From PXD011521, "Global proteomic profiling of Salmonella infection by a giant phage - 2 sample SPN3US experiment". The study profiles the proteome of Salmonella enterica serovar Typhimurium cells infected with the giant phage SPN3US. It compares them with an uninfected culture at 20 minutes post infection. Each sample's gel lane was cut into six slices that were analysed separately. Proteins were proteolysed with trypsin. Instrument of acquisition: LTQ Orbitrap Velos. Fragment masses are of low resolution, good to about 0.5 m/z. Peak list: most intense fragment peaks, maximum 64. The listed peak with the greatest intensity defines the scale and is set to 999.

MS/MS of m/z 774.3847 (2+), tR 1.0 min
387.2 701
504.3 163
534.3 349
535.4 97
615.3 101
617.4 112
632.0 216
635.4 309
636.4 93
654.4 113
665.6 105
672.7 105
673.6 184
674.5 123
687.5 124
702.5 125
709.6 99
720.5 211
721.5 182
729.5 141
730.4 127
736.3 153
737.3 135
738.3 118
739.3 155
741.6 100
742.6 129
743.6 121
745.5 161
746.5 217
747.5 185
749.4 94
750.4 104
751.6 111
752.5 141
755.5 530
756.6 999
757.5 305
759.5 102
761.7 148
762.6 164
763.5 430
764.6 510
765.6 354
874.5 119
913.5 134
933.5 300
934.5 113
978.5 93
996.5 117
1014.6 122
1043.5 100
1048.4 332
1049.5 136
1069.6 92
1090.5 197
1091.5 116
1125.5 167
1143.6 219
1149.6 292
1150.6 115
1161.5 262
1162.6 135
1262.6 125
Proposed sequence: EGVLTDGIQTFPDR - 99%
Modifications: none; Chemical formula: C67H106N18O24; Error: -5.1 ppm; Share of listed intensity explained: 38%; Bonds covered: 8 of 13; Measured neutral mass: 1546.755 Da
Annotation: 387.2 y3 | 763.5 y6 | 534.3 y4 | 1048.4 y9 | 635.4 y5 | 933.5 y8 | 1149.6 y10 | 1161.5 b11 | 1143.6 b11-H2O | 632.0 y11^2 | 1049.5 y9 isotope | 1162.6 b11 isotope | 913.5 b9 | 1262.6 y11 | 1014.6 b10 | 996.5 b10-H2O | 1150.6 y10 isotope | 654.4 b7-H2O | 934.5 y8 isotope | 615.3 b6 | 535.4 y4 isotope | 636.4 y5 isotope